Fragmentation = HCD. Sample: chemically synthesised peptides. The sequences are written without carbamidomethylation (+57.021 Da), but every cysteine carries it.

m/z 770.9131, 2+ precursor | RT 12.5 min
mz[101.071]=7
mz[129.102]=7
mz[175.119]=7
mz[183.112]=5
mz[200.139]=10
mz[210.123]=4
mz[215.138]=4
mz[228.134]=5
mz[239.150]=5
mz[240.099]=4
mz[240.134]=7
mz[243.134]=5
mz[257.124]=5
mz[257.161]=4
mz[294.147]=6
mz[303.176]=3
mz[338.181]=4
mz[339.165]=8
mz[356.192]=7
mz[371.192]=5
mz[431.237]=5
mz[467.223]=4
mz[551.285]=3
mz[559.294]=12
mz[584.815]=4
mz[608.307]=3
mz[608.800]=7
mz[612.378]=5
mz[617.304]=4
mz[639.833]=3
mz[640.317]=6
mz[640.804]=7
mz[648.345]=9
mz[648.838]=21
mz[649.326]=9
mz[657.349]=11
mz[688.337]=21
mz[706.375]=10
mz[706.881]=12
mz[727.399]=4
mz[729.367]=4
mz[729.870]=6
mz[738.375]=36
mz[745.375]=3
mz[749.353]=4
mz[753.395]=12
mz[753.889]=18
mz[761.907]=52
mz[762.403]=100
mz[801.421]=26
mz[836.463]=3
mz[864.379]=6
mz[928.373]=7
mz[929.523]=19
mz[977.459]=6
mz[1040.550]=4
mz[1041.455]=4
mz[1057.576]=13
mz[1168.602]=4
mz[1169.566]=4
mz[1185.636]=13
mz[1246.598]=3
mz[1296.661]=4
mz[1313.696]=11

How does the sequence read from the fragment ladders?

From precursor m/z 770.9131 and charge 2+, the neutral mass comes to 1539.812 Da.

The y series goes from the C-terminus, and its starting value is water plus a proton (19.018):
y1 175.119: +156.101 = R
y2 303.176: +128.057 = Q
y3 431.237: +128.061 = Q
y4 559.294: +128.057 = Q
y5 688.337: +129.043 = E
y6 801.421: +113.084 = L/I
y7 929.523: +128.102 = K
y8 1057.576: +128.053 = Q
y9 1185.636: +128.060 = Q
y10 1313.696: +128.060 = Q
Interval from the last y ion to the full peptide (MH+): 227.12 = possibly A + R, or L/I + N, or Q + V

Reading from the N-terminal end, the b series starts at a proton (1.007):
b2 228.134: +227.127 = possibly A + R, or L/I + N, or Q + V
b3 356.192: +128.058 = Q

These steps get as far as [gap 227.127]QQQKLEQQQR, leaving the gaps open. Leu and Ile weigh the same, so both are written L.

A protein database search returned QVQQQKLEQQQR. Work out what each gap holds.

227.127: QV, 227.127 by calculation
Calculated mass 1539.812 Da; observed 1539.812 Da.

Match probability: 99%
Identified fragments: 762.403 is precursor-17^2, 761.907 is precursor-18^2, 801.421 is y6, 688.337 is y5, 648.838 is y10-17^2, 929.523 is y7, 1057.576 is y8, 1185.636 is y9, 706.881 is y11^2, 559.294 is y4, 1313.696 is y10, 657.349 is y10^2, 200.139 is a2, 648.345 is y10-18^2, 339.165 is b3-17, 101.071 is a1, 356.192 is b3, 175.119 is y1, 257.124 is int. QQ, 371.192 is int. LEQ, 431.237 is y3, 228.134 is b2, 243.134 is int. LE, 467.223 is b4-17, 1296.661 is y10-17, 584.815 is y9-17^2, 338.181 is b3-18, 215.138 is int. LE-28, 1168.602 is y9-17, 257.161 is int. QK, 210.123 is b2-18, 1040.550 is y8-17, 303.176 is y2, 836.463 is b7-17